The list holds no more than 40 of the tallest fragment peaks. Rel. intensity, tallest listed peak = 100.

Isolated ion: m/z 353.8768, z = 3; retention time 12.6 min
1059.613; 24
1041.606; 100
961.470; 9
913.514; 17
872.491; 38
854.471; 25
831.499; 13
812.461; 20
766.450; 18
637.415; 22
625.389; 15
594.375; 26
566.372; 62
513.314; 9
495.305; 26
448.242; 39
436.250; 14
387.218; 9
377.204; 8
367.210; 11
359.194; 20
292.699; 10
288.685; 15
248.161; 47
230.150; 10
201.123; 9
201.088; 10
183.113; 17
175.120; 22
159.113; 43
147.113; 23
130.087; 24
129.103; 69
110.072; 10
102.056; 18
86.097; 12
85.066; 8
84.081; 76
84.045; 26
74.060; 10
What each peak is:
- y1 +K, 147.11
- y1++, 74.06
- y2 +T, 248.16
- y3 +E, 377.20
- y4 +A, 448.24
- y7 +RKV, 831.50
- b4, 513.31
- b7 +VAE, 812.46
- b8 +T, 913.51
- y1-H2O, 129.10
- y1-NH3, 130.09
- y2-H2O, 230.15
- y3-H2O, 359.19
- b3-H2O, 367.21
- b4-H2O, 495.31
- b5-H2O, 594.38
- a1, 102.06
- a2, 201.12
- prec, 1059.61
- E-H2O immonium, 84.05
- K-NH3 immonium, 84.08
Ranking:
#1 EVRKVAETK (confidence 99%)
Mods: none | Calculated monoisotopic mass: 1058.6084 Da | Mass error: +0.2 ppm | Matched intensity: 53% | Bonds covered: 6 of 8 | From protein: Transcriptional regulator ATRX (ATRX, P46100) | Location: 935-943

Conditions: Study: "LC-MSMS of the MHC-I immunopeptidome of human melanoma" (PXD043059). The biological material was derived from Homo sapiens. Recorded for this sample: extract: MHC class I immunoprecipitated peptides. No protease was used to prepare these peptides. The measurements were made on orbitrap.